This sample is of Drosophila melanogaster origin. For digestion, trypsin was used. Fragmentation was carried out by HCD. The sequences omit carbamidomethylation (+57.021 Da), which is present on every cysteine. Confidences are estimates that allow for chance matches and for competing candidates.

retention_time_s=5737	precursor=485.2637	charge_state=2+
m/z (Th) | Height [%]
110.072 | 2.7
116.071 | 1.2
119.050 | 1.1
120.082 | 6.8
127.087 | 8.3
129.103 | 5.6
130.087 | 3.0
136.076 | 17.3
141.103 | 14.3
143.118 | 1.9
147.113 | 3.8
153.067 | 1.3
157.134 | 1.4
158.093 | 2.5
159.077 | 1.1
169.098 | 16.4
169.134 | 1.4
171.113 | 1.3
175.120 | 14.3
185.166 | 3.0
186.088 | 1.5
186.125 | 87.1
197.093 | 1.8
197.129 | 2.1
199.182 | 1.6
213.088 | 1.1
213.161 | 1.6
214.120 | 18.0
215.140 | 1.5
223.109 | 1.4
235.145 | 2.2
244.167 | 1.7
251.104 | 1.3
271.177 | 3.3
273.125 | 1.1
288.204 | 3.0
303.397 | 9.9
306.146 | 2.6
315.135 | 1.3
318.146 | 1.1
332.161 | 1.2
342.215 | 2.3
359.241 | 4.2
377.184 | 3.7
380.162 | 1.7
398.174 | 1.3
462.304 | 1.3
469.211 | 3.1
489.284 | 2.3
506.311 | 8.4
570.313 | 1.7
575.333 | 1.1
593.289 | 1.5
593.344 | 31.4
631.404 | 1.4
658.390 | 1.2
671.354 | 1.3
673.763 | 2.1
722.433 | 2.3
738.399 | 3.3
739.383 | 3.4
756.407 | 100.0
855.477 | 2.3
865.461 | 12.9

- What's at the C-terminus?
  Residue: arginine (R).

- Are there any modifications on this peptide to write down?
  No reportable modification.

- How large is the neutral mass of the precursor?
  The m/z less the proton mass (1.00728), all multiplied by 2, is 968.513 Da.

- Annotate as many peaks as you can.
  - y1 +R, 175.120
- y2 +I, 288.204
- y3 +A, 359.241
- y4 +F, 506.311
- y5 +S, 593.344
- y6 +Y, 756.407
- y7 +V, 855.477
- b2 +NV, 214.120
- b3 +Y, 377.184
- y1-NH3, 158.093
- y2-NH3, 271.177
- y3-NH3, 342.215
- y4-NH3, 489.284
- y5-H2O, 575.333
- y6-H2O, 738.399
- y6-NH3, 739.383
- b2-NH3, 197.093
- a2, 186.125
- internal YS-CO, 223.109
- internal YS, 251.104
- internal SFA, 306.146
- internal YSF-H2O, 380.162
- internal YSF, 398.174
- internal YSFA, 469.211
- immonium F, 120.082
- immonium Y, 136.076

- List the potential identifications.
  NVYSFAIR (0.99)

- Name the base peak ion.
  Peak m/z 756.407 -> y6: the last 6 residues (YSFAIR), charge 1+.

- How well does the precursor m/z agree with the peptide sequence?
  By calculation the m/z is 485.2613, which means an error of +5.0 ppm.

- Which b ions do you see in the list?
  b2 and b3.

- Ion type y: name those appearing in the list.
  y1, y2, y3, y4, y5, y6 and y7.